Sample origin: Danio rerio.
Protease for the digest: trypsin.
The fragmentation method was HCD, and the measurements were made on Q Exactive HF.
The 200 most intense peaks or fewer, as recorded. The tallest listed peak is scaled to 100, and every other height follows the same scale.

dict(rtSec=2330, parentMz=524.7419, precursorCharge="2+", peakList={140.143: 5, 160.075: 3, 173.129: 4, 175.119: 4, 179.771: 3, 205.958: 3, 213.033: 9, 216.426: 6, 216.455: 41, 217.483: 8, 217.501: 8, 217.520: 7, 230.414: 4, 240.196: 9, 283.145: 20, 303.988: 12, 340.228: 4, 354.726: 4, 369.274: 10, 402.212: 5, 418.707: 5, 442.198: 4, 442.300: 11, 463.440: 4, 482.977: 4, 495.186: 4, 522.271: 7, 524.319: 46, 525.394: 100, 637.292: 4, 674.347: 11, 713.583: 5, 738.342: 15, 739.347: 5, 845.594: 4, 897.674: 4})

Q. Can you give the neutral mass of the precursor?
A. Multiplying (m/z − 1.00728) by 2 gives a neutral mass of 1047.469 Da.

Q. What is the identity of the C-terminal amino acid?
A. Arginine, i.e. R.

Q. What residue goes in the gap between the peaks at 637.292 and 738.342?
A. It works out to 101.050, which fits threonine (T) (residue mass 101.048).

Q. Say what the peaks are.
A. 283.15 [a2] | 738.34 [y6] | 674.35 [y6-CH4SO] | 522.27 [y4] | 739.35 [y6 isotope] | 442.20 [y7-H2O++] | 637.29 [y5] | 175.12 [y1]

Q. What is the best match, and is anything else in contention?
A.
#1 FYTDLM(ox)SR [high]

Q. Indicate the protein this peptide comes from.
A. CSC1-like protein 2 isoform X1 (tmem63ba, A0AC58H343), residues 300 to 307.

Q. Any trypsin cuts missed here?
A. The peptide contains none.